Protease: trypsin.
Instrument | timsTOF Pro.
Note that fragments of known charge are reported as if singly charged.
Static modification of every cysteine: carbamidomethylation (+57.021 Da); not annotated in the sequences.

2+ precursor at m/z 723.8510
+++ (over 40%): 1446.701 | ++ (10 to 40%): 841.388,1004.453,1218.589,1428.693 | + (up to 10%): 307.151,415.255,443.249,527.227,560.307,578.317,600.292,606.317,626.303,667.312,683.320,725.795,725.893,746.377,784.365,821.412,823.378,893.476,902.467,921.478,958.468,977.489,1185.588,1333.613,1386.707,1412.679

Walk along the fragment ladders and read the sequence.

A precursor at m/z 723.8510 with charge 2+ means a neutral mass of 1445.687 Da.

y series, reading in from the C-terminus, initial value water plus a proton (19.018):
y? 527.227: +508.209 = an unassigned stretch
y? 626.303: +99.076 = V
y? 683.320: +57.017 = G
y? 784.365: +101.045 = T
y? 841.388: +57.023 = G
y? 1004.453: +163.065 = Y
y? 1218.589: +214.136 = maybe L/I + T; order not shown
y? 1333.613: +115.024 = D
Mass difference, last y ion to MH+: 113.08 = L/I

From a start of one proton (1.007), the b ions read from the N-terminal end:
b? 443.249: +442.242 = an unassigned stretch
b? 606.317: +163.068 = Y
b? 821.412: +215.095 = maybe N + T, or Q + S; order not shown
b? 977.489: +156.077 = maybe G + V; order not shown
Going from the last b ion to the whole peptide (MH+ minus water): 451.20 = an unassigned stretch

b 977.489 plus y 527.227 differs from the neutral mass plus two protons by 57.01 = G

So far the sequence reads LD[214.136]YGTGVG[451.20], with masses in place of the unread parts. Read L as L or I.

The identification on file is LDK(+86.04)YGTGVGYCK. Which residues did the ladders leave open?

214.136: K(+86.04), 214.132 by calculation
451.20: YC(+57.02)K, 451.189 by calculation
Its calculated mass is 1445.686 Da, and the precursor gives 1445.687.

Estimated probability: 0.90
Labelled peaks:
415.255 a(3)
443.249 b(3)
527.227 y(4)
578.317 a(4)
606.317 b(4)
626.303 y(5)
667.312 y(11)++
683.320 y(6)
746.377 b(6)-H2O
784.365 y(7)
821.412 b(7)
823.378 y(8)-H2O
841.388 y(8)
902.467 b(8)-H2O
977.489 b(9)
1004.453 y(9)
1218.589 y(10)
1333.613 y(11)
1446.701 precursor